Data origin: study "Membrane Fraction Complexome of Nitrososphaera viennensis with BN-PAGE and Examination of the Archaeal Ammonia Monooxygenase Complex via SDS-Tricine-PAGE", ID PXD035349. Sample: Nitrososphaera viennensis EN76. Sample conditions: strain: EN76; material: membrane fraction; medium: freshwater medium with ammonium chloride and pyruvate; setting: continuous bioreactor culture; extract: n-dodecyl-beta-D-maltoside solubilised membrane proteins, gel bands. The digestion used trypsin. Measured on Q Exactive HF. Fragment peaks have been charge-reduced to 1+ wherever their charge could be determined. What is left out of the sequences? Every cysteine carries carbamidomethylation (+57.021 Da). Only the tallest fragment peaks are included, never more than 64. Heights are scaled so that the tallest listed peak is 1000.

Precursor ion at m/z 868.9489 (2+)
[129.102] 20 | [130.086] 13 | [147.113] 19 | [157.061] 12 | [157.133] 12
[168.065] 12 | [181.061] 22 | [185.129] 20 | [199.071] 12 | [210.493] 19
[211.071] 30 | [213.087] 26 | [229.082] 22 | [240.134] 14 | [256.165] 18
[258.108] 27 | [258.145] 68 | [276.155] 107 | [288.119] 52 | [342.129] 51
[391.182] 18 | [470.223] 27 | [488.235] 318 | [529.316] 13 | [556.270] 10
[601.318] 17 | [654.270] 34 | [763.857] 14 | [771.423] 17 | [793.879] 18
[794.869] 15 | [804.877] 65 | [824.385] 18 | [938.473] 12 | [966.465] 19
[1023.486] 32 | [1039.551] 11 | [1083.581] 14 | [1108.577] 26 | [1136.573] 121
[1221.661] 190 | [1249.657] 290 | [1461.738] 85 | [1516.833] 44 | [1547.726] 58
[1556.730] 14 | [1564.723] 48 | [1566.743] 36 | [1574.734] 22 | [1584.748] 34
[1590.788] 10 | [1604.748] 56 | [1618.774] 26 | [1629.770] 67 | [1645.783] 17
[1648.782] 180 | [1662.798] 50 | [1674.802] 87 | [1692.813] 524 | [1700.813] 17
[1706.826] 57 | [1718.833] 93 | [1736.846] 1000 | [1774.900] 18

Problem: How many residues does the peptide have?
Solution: 14 residues long.

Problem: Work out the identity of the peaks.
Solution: y1-18 (129.102) | y1-17 (130.086) | y1 (147.113) | y2-18 (258.145) | y2 (276.155) | internal PDE (342.129) | y3 (391.182) | y4-18 (470.223) | y4 (488.235) | y5 (601.318) | y7 (771.423) | a7 (938.473) | b7 (966.465) | b8 (1023.486) | a9 (1108.577) | b9 (1136.573) | a10 (1221.661) | b10 (1249.657) | b12 (1461.738) | b13 (1590.788)

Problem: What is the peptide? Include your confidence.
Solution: YFEREQIGLIPDEK
Confidence in the match: 99%

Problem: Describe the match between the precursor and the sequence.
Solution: The computed m/z is 868.9463; the error is therefore +3.0 ppm.

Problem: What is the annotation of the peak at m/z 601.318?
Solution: The signal at m/z 601.318 is annotated y5: the last 5 residues (IPDEK), charge 1+.